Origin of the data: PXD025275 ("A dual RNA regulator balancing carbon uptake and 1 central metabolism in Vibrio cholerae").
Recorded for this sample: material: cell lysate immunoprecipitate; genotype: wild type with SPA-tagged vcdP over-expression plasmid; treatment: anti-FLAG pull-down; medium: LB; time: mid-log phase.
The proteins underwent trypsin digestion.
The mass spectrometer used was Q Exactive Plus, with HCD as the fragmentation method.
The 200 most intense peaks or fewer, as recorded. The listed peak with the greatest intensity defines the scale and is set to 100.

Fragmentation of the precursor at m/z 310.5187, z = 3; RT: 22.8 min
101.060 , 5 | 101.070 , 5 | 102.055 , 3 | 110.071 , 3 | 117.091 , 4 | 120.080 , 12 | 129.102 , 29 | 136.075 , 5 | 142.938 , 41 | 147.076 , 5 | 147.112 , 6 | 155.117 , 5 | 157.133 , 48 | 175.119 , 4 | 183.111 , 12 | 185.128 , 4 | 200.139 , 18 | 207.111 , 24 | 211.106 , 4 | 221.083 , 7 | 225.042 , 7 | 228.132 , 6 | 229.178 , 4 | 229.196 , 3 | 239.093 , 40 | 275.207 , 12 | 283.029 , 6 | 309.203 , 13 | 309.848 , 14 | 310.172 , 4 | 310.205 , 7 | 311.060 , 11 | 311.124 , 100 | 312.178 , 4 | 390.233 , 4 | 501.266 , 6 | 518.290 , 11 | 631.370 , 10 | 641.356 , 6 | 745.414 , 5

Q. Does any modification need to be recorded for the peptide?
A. No, none.

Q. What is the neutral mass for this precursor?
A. (m/z − 1.00728) × 3 = 928.534 Da.

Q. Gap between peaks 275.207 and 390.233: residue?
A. The spacing comes out at 115.026. That corresponds to aspartate (D), residue mass 115.027.

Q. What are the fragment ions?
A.
| m/z | ion |
|---|---|
| 101.07 | Imm-Q |
| 129.10 | y1-H2O |
| 147.11 | y1 |
| 157.13 | a2 |
| 185.13 | b2 |
| 275.21 | y2 |
| 390.23 | y3 |
| 501.27 | y4-NH3 |
| 518.29 | y4 |
| 631.37 | y5 |
| 745.41 | y6 |

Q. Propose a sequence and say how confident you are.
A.
* ALNLQDKK (prob. 99%)

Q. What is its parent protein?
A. Large ribosomal subunit protein uL10 (rplJ, Q9KV32), residues 2 to 9.

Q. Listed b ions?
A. b2.